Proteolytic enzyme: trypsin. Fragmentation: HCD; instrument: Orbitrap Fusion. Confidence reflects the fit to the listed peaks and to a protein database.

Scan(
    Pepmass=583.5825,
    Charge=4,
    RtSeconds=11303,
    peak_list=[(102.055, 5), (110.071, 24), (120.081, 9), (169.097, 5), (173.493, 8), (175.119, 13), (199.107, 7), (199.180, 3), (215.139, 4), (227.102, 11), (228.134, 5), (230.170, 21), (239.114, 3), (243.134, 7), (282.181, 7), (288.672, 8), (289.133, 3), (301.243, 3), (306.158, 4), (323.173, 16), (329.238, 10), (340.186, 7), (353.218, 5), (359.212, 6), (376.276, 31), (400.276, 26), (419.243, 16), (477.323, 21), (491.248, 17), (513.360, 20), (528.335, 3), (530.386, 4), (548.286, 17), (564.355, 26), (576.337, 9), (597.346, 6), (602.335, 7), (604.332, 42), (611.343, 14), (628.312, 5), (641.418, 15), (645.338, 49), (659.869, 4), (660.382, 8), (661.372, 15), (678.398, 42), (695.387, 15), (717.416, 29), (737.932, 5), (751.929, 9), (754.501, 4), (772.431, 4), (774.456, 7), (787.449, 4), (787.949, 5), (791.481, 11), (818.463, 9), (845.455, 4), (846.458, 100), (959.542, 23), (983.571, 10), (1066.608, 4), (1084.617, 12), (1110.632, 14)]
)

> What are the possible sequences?
  [+229.1629]-VAIQLNDTHPALAIPELMR	very strong, 99%

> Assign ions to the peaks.
m/z 102.06: imm E
m/z 110.07: imm H
m/z 175.12: y1
m/z 230.17: whole tag
m/z 282.18: int. PAL
m/z 289.13: y2-NH3
m/z 301.24: a1
m/z 306.16: y2
m/z 323.17: y5^2+
m/z 329.24: b1
m/z 340.19: int. IPE
m/z 353.22: int. PALA
m/z 400.28: b2
m/z 419.24: y3
m/z 513.36: b3
m/z 548.29: y4
m/z 602.34: b9-H2O^2+
m/z 611.34: b9^2+
m/z 628.31: y5-NH3
m/z 641.42: b4
m/z 645.34: y5
m/z 659.87: b10^2+
m/z 695.39: b11^2+
m/z 751.93: b12^2+
m/z 754.50: b5
m/z 787.45: b13^2+
m/z 787.95: b13^2+ iso1
m/z 983.57: b7
m/z 1066.61: b8-H2O
m/z 1084.62: b8
m/z 1110.63: y10
Probable second peptide in the scan: [+229.1629]-TC[+57.0215]ILEILNSTK[+229.1629] (3+), giving y1 376.28, y2 477.32, b2 491.25, y3 564.36, b3 604.33, y4 678.40, b4 717.42, y5 791.48, b5 846.46, b6 959.54